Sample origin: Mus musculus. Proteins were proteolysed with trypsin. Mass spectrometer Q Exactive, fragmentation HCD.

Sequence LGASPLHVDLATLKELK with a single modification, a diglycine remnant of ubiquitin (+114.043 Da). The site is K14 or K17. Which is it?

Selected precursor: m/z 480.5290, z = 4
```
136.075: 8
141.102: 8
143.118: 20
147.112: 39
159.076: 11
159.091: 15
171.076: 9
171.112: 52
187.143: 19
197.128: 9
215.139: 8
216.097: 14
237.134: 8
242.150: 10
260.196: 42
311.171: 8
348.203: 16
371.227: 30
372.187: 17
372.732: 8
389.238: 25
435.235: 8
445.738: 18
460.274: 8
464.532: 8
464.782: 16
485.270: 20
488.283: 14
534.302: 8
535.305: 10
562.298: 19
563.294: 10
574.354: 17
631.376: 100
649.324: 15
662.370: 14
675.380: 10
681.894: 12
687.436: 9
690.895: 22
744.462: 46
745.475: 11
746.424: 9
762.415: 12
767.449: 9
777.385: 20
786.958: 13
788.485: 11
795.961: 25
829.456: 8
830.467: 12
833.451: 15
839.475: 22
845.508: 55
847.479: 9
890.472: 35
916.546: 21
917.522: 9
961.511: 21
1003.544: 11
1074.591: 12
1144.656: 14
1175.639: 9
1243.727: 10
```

On the basis of y1 at 147.112, y2 at 260.196 and y3 at 389.238, the site that fits is K14, not K17. The modification is located at K14, i.e. LGASPLHVDLATLK[+114.0429]ELK.

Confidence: 99%
Peak identities: 147.112 [y1] | 260.196 [y2] | 389.238 [y3] | 631.376 [y4] | 744.462 [y5] | 372.732 [y5++] | 845.508 [y6] | 916.546 [y7] | 1144.656 [y9] | 1243.727 [y10] | 690.895 [y11++] | 795.961 [y13++] | 839.475 [y14++] | 171.112 [b2] | 242.150 [b3] | 890.472 [b9] | 445.738 [b9++] | 1074.591 [b11] | 1175.639 [b12] | 371.227 [y3-H2O] | 681.894 [y11-H2O++] | 786.958 [y13-H2O++] | 311.171 [b4-H2O] | 143.118 [a2] | 159.076 [internal-AS] | 187.143 [internal-TL-CO] | 197.128 [internal-TL-H2O] | 215.139 [internal-TL] | 216.097 [internal-GAS] | 237.134 [internal-HV] | 348.203 [internal-PLH] | 372.187 [internal-K[+114.0429]E] | 435.235 [internal-SPLH] | 485.270 [internal-LK[+114.0429]E] | 562.298 [internal-PLHVD] | 675.380 [internal-PLHVDL]